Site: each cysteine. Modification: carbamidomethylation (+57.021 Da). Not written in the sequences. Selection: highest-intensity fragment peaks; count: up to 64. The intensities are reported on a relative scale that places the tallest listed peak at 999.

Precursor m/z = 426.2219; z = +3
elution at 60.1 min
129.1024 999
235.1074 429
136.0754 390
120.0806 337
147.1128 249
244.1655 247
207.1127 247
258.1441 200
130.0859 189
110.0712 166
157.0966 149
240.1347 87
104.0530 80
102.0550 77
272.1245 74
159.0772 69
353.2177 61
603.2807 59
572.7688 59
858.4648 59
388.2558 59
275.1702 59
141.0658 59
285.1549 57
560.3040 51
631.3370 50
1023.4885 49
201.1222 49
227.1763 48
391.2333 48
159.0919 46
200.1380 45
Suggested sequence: GVDFGEGNLIQK
Confidence in the match: 0.99
Modified residues: none
Calculated mass: 1275.6459 Da
Mass error: -1.6 ppm
Matched intensity: 53%
Cleavages seen: 6 of 11
Protein: Energy-coupling factor transporter transmembrane protein EcfT (ecfT, A0AAX1K1B1)
Protein positions: 185-196
Measured neutral mass: 1275.644 Da
Fragment assignments: a2 at 129.1024, imm. F at 120.0806, y1 at 147.1128, y2-NH3 at 258.1441, y1-NH3 at 130.0859, b2 at 157.0966, imm. E at 102.0550, b3 at 272.1245, y8 at 858.4648, y3 at 388.2558, y2 at 275.1702, internal GNL at 285.1549, internal LI at 227.1763

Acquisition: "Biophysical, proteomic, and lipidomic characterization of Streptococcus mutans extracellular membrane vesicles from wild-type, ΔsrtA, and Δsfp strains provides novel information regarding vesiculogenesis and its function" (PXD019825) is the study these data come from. The sample comes from Streptococcus mutans serotype C. Sample details: material: cytoplasmic membrane; medium: Terleckyj defined medium; genotype: srtA deletion. Digestion was done with trypsin. Spectra from Q Exactive HF.